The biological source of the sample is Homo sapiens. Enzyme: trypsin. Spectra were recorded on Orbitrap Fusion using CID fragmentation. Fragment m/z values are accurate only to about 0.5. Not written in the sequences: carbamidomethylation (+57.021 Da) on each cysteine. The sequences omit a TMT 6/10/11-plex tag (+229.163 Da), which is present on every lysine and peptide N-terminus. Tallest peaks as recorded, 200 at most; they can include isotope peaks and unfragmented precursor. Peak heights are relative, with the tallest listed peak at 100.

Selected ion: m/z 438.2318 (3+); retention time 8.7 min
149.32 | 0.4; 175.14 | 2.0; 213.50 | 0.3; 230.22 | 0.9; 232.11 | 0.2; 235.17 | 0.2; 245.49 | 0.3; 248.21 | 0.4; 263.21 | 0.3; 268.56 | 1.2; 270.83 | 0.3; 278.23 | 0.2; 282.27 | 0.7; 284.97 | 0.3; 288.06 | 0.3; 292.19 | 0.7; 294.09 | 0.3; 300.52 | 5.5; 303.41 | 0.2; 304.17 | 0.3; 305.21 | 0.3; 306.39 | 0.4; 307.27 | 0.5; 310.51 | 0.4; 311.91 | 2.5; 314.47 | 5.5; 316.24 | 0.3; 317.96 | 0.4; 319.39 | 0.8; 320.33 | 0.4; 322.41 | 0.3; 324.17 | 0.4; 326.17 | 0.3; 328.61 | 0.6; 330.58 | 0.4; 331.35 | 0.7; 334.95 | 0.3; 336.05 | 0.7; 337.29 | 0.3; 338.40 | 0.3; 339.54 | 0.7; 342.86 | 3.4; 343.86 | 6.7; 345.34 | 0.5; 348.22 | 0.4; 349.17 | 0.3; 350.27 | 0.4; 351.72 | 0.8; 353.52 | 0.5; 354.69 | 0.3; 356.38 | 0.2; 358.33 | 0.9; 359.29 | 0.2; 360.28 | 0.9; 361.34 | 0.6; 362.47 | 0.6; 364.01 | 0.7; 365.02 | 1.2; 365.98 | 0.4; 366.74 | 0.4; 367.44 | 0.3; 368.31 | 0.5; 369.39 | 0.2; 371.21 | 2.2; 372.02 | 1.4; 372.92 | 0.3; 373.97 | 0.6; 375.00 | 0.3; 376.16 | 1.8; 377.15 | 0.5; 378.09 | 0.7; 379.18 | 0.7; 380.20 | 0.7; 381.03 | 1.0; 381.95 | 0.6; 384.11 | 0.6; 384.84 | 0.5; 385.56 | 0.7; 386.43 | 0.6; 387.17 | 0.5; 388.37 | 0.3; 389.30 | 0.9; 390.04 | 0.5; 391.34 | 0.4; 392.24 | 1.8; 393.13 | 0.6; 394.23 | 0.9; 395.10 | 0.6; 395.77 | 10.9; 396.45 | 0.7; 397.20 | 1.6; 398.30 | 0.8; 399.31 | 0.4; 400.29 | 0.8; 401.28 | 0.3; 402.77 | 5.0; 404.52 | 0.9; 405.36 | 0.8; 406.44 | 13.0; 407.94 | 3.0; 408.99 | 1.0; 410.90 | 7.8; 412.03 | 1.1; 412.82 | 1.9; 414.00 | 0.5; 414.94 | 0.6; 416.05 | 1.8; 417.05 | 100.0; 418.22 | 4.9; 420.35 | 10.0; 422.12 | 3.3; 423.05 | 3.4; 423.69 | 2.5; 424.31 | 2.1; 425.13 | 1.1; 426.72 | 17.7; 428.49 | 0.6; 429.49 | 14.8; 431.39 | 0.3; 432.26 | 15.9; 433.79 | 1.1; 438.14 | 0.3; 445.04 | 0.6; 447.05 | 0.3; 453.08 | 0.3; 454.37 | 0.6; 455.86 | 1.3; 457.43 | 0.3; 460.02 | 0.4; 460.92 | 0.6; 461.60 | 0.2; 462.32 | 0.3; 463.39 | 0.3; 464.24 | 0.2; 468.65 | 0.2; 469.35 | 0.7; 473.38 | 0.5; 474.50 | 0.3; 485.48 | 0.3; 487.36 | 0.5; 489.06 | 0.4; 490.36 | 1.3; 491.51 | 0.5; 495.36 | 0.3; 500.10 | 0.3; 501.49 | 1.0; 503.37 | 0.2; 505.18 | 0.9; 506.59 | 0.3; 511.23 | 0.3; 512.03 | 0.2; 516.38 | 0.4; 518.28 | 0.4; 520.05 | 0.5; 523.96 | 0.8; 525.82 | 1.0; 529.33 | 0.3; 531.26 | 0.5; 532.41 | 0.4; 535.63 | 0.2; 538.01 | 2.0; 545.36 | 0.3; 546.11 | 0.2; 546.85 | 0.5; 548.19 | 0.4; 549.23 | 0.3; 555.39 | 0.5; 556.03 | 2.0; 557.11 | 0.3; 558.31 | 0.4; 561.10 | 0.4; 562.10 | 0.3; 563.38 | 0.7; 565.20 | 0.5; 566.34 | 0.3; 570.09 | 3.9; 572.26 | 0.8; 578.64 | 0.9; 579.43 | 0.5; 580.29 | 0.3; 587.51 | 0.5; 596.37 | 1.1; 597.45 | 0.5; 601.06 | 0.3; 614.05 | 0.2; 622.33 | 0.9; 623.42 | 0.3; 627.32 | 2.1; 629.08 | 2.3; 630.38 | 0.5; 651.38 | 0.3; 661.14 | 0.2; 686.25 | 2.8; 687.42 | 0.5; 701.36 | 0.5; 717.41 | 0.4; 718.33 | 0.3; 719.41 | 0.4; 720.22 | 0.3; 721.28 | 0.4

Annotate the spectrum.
[(311.91, "y2 +HR"), (629.08, "y5 +GM(ox)I"), (686.25, "y6 +G"), (627.32, "b3 +IM(ox)H"), (371.21, "b5 2+ +GG"), (407.94, "y3-NH3"), (432.26, "parent-H2O 3+"), (408.99, "y3-NH3 M+1"), (687.42, "y6 M+1")]

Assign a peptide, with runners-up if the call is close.
1) IM(ox)HGGM(ox)IHR - 0.99

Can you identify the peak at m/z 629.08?
The ion y5 gives the peak at m/z 629.08; it corresponds to the last 5 residues (GMIHR), charge 1+.

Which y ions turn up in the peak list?
y2, y5 and y6.